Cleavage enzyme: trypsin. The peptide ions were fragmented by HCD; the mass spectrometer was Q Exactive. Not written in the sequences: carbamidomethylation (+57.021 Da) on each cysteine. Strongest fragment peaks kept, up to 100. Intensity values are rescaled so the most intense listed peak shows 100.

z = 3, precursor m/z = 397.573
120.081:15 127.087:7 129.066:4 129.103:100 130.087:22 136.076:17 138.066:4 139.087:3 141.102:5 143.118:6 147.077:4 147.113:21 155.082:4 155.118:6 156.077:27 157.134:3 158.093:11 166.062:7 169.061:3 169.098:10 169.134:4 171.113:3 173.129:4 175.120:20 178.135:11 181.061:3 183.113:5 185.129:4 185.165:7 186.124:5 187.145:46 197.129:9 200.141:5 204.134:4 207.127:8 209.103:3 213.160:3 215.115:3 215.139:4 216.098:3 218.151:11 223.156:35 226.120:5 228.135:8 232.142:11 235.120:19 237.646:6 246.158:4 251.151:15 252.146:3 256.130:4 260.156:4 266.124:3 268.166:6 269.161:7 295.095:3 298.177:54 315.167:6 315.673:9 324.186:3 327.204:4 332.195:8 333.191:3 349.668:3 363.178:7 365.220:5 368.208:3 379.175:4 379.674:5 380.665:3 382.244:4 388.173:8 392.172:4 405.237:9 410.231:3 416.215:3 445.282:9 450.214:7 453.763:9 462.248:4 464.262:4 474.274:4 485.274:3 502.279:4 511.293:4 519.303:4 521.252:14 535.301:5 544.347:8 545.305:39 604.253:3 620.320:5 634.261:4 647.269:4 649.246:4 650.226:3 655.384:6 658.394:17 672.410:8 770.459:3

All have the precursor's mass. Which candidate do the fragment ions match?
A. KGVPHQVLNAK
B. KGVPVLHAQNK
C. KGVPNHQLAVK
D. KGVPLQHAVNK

A, namely KGVPHQVLNAK. Counting the matched b and y ions gives 13 for A, 5 for B, 5 for C and 5 for D.

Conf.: almost certain, 99%
Identified fragments: 129.103 y1-H2O; 130.087 y1-NH3; 147.113 y1; 169.098 b2-NH3; 183.113 b4-NH3^2; 186.124 b2; 200.141 y2-H2O; 218.151 y2; 251.151 b5-H2O^2; 260.156 b5^2; 268.166 b3-NH3; 315.167 y3-NH3; 315.673 b6-NH3^2; 324.186 b6^2; 327.204 VLN internal; 332.195 y3; 363.178 PHQ internal; 365.220 b4-NH3; 382.244 b4; 405.237 y7^2; 445.282 y4; 453.763 y8^2; 462.248 VPHQ internal; 502.279 b5-NH3; 519.303 b5; 544.347 y5; 655.384 y6-NH3; 672.410 y6